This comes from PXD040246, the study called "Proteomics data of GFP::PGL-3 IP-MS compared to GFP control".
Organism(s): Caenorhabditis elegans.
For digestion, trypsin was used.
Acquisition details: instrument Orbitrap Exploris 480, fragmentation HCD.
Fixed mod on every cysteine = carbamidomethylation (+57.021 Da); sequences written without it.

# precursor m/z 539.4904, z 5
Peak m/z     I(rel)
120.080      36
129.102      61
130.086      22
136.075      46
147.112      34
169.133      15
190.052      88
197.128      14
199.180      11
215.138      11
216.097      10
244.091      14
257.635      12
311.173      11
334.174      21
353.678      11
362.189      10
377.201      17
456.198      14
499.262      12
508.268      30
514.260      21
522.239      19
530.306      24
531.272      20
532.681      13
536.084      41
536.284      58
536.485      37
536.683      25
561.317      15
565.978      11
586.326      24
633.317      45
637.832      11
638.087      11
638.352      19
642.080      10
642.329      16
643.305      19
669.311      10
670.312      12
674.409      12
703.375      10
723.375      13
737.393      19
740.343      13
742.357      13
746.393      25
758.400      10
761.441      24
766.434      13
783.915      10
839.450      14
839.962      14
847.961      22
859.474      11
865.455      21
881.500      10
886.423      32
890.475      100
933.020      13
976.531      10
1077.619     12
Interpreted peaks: y1 +K 147.112; y3 +TE 377.201; y4 +H 514.260; y4²⁺ 257.635; y5 +E 643.305; y8 +GSV 886.423; y18³⁺ 703.375; y19³⁺ +E 746.393; b5 586.326; b6 +H 723.375; b6²⁺ 362.189; b13²⁺ 766.434; b14²⁺ +Y 847.961; b16²⁺ +IG 933.020; b17²⁺ +S 976.531; y1-H2O 129.102; y1-NH3 130.086; b6-NH3²⁺ 353.678; b14-NH3²⁺ 839.450; parent-NH3⁵⁺ 536.084; internal YIG 334.174; imm. Y 136.075; parent-NH3⁵⁺ isotope 536.284; parent-NH3⁵⁺ 2nd isotope 536.485; parent-NH3⁵⁺ 3rd isotope 536.683
Match: KSQLEHILLRPDTYIGSVEHTEK [0.99]
Formula: C119H193N33O38
Theoretical neutral mass: 2692.4184 Da
Precursor mass error: -1.0 ppm
Backbone bonds with an ion: 12 of 22
Organism: Caenorhabditis elegans
Order taken from the database: K1-L4, I7-T13, T21-E22